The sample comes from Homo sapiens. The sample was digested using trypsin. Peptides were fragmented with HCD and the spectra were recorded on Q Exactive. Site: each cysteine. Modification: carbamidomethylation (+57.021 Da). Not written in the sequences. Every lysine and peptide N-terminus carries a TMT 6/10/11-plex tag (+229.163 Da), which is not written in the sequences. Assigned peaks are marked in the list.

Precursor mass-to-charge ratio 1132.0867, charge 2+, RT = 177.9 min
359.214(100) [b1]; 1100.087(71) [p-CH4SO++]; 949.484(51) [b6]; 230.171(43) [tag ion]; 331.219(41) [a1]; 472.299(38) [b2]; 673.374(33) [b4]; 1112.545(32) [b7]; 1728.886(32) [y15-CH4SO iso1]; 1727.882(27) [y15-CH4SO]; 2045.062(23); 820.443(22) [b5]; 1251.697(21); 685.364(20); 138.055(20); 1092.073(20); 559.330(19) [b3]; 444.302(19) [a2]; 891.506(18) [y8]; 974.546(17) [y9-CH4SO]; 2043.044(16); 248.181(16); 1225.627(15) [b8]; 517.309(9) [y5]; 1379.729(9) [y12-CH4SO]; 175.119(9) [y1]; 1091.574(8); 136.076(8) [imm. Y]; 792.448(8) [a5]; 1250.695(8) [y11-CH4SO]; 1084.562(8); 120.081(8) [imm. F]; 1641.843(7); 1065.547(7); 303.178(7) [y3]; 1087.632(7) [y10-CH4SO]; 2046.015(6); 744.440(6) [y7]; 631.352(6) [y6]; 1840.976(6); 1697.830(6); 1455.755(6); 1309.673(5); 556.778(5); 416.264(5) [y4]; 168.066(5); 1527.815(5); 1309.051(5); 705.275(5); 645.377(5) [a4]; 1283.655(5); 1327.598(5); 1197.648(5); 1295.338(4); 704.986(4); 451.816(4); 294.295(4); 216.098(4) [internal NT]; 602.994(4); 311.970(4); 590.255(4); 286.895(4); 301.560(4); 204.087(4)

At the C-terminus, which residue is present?
R, that is, arginine.

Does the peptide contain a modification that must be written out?
Yes. Present: oxidation on M9.

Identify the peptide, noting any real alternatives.
EISNFEYLM[Oxidation]FLNTIAGR 99%

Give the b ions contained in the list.
b1, b2, b3, b4, b5, b6, b7 and b8.

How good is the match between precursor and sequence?
By calculation the m/z is 1132.0851, which means an error of +1.4 ppm.

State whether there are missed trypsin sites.
Count: 0.